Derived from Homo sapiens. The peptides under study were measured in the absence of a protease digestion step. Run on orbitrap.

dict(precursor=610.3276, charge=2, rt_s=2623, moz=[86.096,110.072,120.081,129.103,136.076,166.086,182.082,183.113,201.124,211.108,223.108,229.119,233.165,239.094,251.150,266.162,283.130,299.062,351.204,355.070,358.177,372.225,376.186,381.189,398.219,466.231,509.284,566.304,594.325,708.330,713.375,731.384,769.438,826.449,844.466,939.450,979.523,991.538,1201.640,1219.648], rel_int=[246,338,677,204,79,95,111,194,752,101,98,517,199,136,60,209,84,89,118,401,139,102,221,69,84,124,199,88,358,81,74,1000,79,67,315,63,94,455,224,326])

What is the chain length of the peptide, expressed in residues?
Its length is 10 residues.

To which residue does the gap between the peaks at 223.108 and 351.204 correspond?
Taking the difference yields 128.096, in agreement with lysine (K), residue mass 128.095.

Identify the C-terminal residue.
Phenylalanine, F.

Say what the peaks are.
731.384 = y(6); 201.124 = a(2); 120.081 = immonium F; 229.119 = b(2); 991.538 = y(8); 594.325 = y(5); 110.072 = immonium H; 1219.648 = parent; 844.466 = y(7); 86.096 = immonium L/I; 376.186 = b(3); 266.162 = internal HK; 509.284 = internal HKDK; 358.177 = b(3)-H2O; 466.231 = y(4); 351.204 = y(3); 372.225 = internal KDK; 211.108 = b(2)-H2O; 223.108 = y(2); 166.086 = y(1); 398.219 = internal FIH; 713.375 = y(6)-H2O; 381.189 = internal HKD; 826.449 = y(7)-H2O; 251.150 = internal IH

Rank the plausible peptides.
EVFIHKDKGF, 0.99

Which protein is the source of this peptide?
Non-POU domain-containing octamer-binding protein (NONO, Q15233), residues 102 to 111.

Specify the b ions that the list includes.
b2 and b3.

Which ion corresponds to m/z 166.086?
mz=166.086; ion=y(1); description=the last residue (F), charge 1+

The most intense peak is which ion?
m/z 731.384, ion y(6), the last 6 residues (HKDKGF), charge 1+.